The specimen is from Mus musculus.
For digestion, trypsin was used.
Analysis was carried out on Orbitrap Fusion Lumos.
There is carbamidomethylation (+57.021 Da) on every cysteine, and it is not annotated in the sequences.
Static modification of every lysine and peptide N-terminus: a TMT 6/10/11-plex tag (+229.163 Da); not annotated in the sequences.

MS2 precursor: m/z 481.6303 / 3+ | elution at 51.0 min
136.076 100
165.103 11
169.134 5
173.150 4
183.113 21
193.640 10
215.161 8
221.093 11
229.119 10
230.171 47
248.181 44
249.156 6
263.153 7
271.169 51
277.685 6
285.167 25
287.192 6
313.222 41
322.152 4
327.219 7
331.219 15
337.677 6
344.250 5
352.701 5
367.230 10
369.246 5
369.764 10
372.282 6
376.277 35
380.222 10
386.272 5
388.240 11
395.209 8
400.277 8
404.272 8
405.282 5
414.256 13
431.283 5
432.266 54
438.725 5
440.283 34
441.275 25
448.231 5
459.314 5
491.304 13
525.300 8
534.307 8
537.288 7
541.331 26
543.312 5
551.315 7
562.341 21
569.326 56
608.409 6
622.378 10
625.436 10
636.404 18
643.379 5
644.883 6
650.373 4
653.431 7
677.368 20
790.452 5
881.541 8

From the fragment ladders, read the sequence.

Given a precursor m/z of 481.6303 and a charge of 3+, the neutral mass equals 1441.869 Da.

Take water plus a proton (19.018) as the start and read the y series from the C-terminus:
y1 376.277: +357.259 = K(+229.16)
y2 491.304: +115.027 = D
y3 562.341: +71.037 = A
y4 677.368: +115.027 = D
y5 790.452: +113.084 = L/I
Remaining mass between the last y ion and MH+: 652.42 = a stretch of undetermined residues

b ions, from the N-terminus, starting at a proton (1.007):
b1 386.272: +385.265 = R with the terminal +229.16
b? 653.431: +267.159 = a stretch of undetermined residues
b? 881.541: +228.110 = a gap, perhaps D + L/I, or E + V, or M + P
Final b -> MH+ less water: 543.32 = a gap, perhaps K(+229.16) + W

These singly charged ions give only part of the sequence: R[267.159]LDADK. L = Leu or Ile.

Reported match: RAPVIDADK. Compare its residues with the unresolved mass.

APV weighs 267.158, for the gap of 267.159.
Total: 1441.866 Da calculated, 1441.869 Da from the precursor.

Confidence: 99%
What each peak is:
432.266  b6-H2O(2+)
230.171  whole tag
376.277  y1
440.283  b2-NH3
441.275  b6(2+)
562.341  y3
677.368  y4
636.404  b4-NH3
491.304  y2
193.640  b1(2+)
625.436  a4
525.300  b8-H2O(2+)
881.541  b6
534.307  b8(2+)
653.431  b4
327.219  b4(2+)
277.685  b3(2+)
790.452  y5
386.272  b1